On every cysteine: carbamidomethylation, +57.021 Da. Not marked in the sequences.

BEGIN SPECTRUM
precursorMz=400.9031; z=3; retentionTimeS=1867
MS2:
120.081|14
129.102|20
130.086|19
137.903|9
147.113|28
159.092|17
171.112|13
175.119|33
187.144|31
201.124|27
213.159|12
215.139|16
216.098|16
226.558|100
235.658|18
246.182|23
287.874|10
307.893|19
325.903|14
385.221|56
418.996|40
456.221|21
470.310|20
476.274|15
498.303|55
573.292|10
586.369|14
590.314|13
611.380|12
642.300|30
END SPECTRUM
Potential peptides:
#1 LRDLINTEVK	99%
Elemental formula: C52H93N15O17
Calculated mass: 1199.6874 Da
Explained intensity: 37%
Bonds covered: 6 of 9
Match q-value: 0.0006
Neutral mass: 1199.687 Da
Annotation: 147.113 = y1; 246.182 = y2; 476.274 = y4; 590.314 = y5; 385.221 = b3; 498.303 = b4; 611.380 = b5; 129.102 = y1-H2O; 130.086 = y1-NH3; 573.292 = y5-NH3; 470.310 = a4

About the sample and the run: Sample from Fomitopsis pinicola. Proteolytic enzyme: trypsin. Source instrument: Orbitrap Exploris 480.